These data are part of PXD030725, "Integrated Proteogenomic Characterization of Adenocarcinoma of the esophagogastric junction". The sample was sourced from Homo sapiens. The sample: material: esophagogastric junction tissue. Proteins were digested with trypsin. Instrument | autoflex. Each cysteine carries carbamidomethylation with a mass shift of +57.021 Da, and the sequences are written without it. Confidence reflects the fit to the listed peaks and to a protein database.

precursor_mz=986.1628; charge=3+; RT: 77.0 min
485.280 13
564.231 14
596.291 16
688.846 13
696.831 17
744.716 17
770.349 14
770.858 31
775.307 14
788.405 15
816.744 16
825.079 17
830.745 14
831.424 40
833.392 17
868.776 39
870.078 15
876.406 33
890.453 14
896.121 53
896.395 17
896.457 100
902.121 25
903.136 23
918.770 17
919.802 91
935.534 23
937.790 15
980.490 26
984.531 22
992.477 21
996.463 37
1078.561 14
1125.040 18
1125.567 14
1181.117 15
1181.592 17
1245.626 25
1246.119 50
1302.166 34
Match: TPYSDGVLYGSPTAENVGKPTIIEITAY (prob. 0.60) or something unlisted (prob. 0.40)
Marked peaks:
ion	m/z
b5	564.231
y5	596.291
b8	833.392
p-NH3 3+	980.490
b9	996.463
b23 2+	1181.117
b24 2+	1245.626
y24-NH3 2+	1246.119
b25 2+	1302.166